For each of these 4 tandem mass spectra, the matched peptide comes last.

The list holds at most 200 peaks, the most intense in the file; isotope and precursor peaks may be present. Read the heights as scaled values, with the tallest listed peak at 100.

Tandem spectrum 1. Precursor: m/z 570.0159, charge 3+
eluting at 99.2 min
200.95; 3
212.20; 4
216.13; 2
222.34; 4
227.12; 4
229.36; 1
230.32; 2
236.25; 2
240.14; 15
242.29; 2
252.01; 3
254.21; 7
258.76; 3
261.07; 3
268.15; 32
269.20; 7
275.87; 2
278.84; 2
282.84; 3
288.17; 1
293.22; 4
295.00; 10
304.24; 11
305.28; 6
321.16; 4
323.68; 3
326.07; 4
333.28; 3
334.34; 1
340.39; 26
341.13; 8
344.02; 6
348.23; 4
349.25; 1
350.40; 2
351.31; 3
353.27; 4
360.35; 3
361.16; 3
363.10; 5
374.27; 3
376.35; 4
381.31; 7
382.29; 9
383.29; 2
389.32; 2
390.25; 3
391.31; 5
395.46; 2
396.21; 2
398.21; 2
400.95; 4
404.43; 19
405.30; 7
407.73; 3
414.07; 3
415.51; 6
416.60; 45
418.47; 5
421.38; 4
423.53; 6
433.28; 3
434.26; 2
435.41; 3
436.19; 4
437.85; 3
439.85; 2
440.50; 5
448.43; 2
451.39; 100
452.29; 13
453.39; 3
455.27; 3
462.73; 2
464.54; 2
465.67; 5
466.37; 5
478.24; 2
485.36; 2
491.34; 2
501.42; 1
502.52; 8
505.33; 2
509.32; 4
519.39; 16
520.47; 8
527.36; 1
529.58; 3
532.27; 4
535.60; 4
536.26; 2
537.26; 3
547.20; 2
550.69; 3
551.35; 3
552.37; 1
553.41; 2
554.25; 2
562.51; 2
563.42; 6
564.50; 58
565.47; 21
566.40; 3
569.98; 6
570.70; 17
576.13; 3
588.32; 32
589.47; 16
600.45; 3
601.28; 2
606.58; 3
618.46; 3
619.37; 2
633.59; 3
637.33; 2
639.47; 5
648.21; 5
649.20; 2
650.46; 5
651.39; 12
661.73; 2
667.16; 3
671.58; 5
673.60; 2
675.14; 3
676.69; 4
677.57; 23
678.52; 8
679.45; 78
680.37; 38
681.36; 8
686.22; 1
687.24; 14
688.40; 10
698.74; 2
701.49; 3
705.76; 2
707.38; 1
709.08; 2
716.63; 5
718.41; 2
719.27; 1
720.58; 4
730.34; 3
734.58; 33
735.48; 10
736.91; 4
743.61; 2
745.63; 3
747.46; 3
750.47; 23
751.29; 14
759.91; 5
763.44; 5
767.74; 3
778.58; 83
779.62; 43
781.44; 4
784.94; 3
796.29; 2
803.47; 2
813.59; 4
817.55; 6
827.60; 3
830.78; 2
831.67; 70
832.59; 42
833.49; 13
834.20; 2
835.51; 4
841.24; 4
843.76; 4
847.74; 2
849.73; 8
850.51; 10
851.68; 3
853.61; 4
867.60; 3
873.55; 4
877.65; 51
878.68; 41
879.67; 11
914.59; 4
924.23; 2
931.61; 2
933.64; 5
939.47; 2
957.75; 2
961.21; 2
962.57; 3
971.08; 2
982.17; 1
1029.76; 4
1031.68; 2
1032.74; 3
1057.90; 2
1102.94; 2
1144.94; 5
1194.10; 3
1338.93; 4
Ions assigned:
451.39,y1 +K[+304.2071]
564.50,y2 +I
677.57,y3 +I
734.58,y4 +G
831.67,y5 +P
416.60,y5++
1029.76,y7 +VV
404.43,b1 +[+304.2071]-V
519.39,b2 +N[+0.9840]
679.45,b3 +C[+57.0215]
340.39,b3++
778.58,b4 +V
877.65,b5 +V
1031.68,b7 +PG
376.35,a1
651.39,a3
750.47,a4
405.30,b1 iso1
452.29,y1 iso1
565.47,y2 iso1
678.52,y3 iso1
680.37,b3 iso1
735.48,y4 iso1
779.62,b4 iso1
832.59,y5 iso1
Proposed peptide: [+304.2071]-VN[+0.9840]C[+57.0215]VVPGIIK[+304.2071], probability 95%
Theoretical neutral mass: 1707.0250 Da
Precursor error: +0.5 ppm
Intensity explained: 52%
Bonds covered: 9 of 9
Precursor neutral mass: 1707.026 Da

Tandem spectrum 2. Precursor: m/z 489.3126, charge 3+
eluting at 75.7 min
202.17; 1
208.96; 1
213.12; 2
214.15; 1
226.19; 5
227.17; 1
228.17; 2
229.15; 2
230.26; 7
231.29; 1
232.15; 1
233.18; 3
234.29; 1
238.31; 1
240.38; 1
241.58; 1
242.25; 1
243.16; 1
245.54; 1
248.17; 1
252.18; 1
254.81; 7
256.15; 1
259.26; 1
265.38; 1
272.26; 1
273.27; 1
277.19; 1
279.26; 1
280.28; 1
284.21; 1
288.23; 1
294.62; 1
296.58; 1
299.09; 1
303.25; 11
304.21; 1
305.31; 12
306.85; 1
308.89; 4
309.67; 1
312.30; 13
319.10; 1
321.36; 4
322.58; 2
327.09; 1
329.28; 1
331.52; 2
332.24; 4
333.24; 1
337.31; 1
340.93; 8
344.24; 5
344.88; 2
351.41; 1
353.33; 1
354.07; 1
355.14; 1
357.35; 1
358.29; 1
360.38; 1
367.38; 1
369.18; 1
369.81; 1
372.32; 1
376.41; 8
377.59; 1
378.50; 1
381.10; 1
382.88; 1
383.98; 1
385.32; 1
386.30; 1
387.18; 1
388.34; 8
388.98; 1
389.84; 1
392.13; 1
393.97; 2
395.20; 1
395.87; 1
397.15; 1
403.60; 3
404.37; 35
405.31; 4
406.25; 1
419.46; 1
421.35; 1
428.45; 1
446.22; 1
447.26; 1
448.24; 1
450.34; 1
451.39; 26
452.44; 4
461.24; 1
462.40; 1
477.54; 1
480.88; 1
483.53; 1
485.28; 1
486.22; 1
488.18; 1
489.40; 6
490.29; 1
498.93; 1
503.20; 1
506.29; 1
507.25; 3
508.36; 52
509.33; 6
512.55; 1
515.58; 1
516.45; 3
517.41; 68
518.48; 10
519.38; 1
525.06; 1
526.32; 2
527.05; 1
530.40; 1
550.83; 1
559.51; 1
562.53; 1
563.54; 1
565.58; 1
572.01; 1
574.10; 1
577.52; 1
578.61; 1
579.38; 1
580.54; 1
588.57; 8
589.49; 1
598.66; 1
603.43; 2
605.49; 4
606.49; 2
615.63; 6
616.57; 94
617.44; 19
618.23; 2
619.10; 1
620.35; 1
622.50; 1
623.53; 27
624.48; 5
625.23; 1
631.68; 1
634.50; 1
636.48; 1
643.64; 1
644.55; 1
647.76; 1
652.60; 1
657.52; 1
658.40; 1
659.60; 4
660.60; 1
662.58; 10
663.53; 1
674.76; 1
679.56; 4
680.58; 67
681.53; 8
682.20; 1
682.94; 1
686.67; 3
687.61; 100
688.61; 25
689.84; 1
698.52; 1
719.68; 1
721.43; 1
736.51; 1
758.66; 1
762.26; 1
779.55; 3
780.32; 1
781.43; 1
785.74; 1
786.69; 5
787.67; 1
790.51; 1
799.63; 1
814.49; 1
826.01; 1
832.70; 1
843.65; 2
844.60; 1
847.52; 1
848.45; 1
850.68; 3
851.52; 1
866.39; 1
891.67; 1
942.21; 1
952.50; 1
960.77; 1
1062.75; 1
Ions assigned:
451.39,y1 +K[+304.2071]
254.81,y2++ +G
623.53,y3 +N[+0.9840]
312.30,y3++
680.58,y4 +G
340.93,y4++
779.55,y5 +V
850.68,y6 +A
404.37,b1 +[+304.2071]-V
517.41,b2 +L
616.57,b3 +V
687.61,b4 +A
344.24,b4++
786.69,b5 +V
843.65,b6 +G
605.49,y3-H2O
376.41,a1
588.57,a3
508.36,y2 or b8++
405.31,b1 iso1
452.44,y1 iso1
518.48,b2 iso1
617.44,b3 iso1
624.48,y3 iso1
681.53,y4 iso1
688.61,b4 iso1
787.67,b5 iso1
844.60,b6 iso1
851.52,y6 iso1
Proposed peptide: [+304.2071]-VLVAVGN[+0.9840]GK[+304.2071], probability 95%
Theoretical neutral mass: 1464.9161 Da
Precursor error: -0.1 ppm
Intensity explained: 74%
Bonds covered: 8 of 8
Precursor neutral mass: 1464.916 Da

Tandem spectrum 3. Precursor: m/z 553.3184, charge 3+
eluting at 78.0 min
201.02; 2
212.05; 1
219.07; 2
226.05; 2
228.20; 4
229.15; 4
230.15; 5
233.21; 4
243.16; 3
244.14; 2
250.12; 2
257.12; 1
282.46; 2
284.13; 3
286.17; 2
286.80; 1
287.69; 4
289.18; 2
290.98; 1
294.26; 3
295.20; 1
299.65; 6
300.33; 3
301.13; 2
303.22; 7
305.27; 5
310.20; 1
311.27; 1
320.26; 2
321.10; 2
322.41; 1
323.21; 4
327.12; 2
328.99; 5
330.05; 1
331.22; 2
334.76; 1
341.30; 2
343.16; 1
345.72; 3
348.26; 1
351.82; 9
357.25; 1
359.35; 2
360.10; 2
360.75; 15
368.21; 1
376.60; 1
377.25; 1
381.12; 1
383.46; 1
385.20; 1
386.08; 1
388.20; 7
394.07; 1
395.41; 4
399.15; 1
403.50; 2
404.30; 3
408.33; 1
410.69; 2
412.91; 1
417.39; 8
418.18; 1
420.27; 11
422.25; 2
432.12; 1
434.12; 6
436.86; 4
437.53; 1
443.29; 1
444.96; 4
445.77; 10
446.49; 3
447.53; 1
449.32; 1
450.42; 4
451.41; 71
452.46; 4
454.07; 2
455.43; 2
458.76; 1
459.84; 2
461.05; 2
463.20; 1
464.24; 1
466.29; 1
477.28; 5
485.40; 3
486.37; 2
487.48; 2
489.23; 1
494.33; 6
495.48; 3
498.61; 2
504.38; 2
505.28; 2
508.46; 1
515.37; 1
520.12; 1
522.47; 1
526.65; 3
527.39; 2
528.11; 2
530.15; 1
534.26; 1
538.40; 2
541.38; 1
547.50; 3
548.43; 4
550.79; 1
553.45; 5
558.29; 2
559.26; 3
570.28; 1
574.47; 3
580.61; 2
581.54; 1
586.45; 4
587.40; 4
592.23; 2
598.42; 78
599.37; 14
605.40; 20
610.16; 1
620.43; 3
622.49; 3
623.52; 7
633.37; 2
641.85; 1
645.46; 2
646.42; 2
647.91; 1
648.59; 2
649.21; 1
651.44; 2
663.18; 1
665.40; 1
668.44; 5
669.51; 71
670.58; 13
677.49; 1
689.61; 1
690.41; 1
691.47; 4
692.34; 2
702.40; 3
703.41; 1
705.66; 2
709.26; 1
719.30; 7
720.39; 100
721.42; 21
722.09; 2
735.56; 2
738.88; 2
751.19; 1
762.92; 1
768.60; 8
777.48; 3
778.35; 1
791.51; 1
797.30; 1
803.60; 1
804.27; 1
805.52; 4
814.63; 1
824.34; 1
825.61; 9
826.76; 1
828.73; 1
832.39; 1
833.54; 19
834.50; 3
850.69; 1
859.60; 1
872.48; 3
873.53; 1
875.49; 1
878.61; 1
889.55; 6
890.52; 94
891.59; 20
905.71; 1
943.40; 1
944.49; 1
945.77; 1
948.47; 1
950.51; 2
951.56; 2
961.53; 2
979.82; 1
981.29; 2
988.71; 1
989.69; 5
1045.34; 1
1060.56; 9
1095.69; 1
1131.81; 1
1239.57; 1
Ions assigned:
451.41,y1 +K[+304.2071]
598.42,y2 +F
669.51,y3 +A
768.60,y4 +V
825.61,y5 +G
420.27,b1 +[+304.2071]-N[+0.9840]
477.28,b2 +G
605.40,b3 +Q
720.39,b4 +D
360.75,b4++
833.54,b5 +L
417.39,b5++
890.52,b6 +G
445.77,b6++
989.69,b7 +V
1060.56,b8 +A
587.40,b3-H2O
702.40,b4-H2O
872.48,b6-H2O
452.46,y1 iso1
599.37,y2 iso1
670.58,y3 iso1
703.41,b4-H2O iso1
721.42,b4 iso1
826.76,y5 iso1
834.50,b5 iso1
873.53,b6-H2O iso1
891.59,b6 iso1
Proposed peptide: [+304.2071]-N[+0.9840]GQDLGVAFK[+304.2071], probability 99%
Theoretical neutral mass: 1656.9332 Da
Precursor error: +0.1 ppm
Intensity explained: 63%
Bonds covered: 9 of 9
Precursor neutral mass: 1656.933 Da

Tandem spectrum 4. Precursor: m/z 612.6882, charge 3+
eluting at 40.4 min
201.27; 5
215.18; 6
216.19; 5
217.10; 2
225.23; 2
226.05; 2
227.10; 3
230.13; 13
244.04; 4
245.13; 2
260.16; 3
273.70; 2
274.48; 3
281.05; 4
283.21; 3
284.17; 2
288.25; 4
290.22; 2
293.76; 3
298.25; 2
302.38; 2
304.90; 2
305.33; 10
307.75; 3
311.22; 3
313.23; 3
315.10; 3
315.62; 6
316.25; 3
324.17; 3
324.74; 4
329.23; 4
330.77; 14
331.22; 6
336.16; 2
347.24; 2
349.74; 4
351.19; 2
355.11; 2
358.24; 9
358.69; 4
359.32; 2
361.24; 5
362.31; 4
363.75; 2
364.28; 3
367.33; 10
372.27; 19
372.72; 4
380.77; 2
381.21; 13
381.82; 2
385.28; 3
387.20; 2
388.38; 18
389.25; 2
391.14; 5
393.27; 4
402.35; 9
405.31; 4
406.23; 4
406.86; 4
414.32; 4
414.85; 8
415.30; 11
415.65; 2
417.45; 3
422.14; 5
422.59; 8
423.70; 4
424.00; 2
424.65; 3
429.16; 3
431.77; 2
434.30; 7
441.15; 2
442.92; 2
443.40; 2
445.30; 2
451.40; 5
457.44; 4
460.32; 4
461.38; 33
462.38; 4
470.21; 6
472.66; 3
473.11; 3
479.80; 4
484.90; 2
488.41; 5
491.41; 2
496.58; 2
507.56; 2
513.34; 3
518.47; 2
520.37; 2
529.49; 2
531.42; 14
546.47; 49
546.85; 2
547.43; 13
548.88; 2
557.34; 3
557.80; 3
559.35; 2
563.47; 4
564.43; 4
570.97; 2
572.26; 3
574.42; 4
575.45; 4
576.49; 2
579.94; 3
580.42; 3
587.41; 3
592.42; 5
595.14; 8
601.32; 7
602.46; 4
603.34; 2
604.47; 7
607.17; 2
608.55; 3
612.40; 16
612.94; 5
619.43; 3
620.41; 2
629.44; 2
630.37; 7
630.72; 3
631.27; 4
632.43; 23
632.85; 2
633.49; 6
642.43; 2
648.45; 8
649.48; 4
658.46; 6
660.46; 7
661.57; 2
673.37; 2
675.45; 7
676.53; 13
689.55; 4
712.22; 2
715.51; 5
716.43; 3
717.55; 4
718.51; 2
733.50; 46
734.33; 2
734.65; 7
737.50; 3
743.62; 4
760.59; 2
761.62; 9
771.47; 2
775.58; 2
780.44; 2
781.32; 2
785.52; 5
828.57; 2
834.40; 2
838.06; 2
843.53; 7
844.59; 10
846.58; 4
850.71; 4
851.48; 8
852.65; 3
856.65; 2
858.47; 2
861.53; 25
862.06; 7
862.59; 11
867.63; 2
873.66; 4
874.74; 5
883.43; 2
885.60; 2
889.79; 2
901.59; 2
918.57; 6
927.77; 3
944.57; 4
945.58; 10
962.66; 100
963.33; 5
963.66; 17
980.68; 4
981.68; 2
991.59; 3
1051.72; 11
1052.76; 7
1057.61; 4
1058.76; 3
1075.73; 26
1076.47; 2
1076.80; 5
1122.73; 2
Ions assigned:
402.35,y3 +NLR
531.42,y4 +E
632.43,y5 +T
733.50,y6 +T
367.33,y6++
861.53,y7 +Q
962.66,y8 +T
1075.73,y9 +L
546.47,b2 +LK[+304.2071]
330.77,b3++ +N
761.62,b4 +T
381.21,b4++
874.74,b5 +L
945.58,y8-NH3
734.33,y6 iso1
Proposed peptide: LK[+304.2071]NTLTQTTENLR, probability 99%
Theoretical neutral mass: 1835.0437 Da
Precursor error: -0.5 ppm
Intensity explained: 31%
Bonds covered: 9 of 12
Precursor neutral mass: 1835.043 Da

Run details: The sample was sourced from Homo sapiens. The protease used was trypsin. Instrument and fragmentation method: Orbitrap Eclipse, HCD. Fragment tolerance: 0.5 m/z.